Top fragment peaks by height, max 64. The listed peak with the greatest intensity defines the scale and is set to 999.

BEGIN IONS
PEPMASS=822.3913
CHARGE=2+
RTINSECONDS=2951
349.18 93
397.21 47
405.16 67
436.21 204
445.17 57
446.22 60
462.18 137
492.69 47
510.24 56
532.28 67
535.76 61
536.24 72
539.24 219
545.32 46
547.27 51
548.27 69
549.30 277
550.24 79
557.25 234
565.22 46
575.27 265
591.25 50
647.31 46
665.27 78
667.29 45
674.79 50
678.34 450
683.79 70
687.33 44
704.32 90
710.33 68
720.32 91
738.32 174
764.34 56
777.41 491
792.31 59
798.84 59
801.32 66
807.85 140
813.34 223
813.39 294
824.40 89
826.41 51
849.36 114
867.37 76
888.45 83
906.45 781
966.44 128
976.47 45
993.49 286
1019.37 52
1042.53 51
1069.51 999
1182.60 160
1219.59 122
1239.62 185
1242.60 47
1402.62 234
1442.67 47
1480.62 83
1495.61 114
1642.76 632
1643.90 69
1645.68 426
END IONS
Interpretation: TTDSGLYEVEISSSR
Match confidence: 0.99
Formula: C68H110N18O29 | Monoisotopic mass: 1642.7686 Da | Precursor mass error: -0.3 ppm | Explained intensity: 55% | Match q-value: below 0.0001 | Observed mass: 1642.768 Da | Order not fixed by the main ion series: T1-S4, S13-R15
Marked peaks: 349.18 [y3+], 405.16 [b4+], 436.21 [y4+], 462.18 [b5+], 547.27 [a6+], 549.30 [y5+], 557.25 [b6-H2O+], 575.27 [b6+], 678.34 [y6+], 710.33 [a7+], 720.32 [b7-H2O+], 738.32 [b7+], 777.41 [y7+], 813.39 [prec-H2O++], 849.36 [b8-H2O+], 867.37 [b8+], 888.45 [y8-H2O+], 906.45 [y8+], 966.44 [b9+], 1069.51 [y9+], 1182.60 [y10+], 1239.62 [y11+]

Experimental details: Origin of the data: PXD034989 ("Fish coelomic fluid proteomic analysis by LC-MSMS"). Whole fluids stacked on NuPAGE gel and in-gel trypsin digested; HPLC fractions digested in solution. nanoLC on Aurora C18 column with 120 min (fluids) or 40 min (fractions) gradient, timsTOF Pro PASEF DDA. The protease here was trypsin. Data were collected on timsTOF Pro.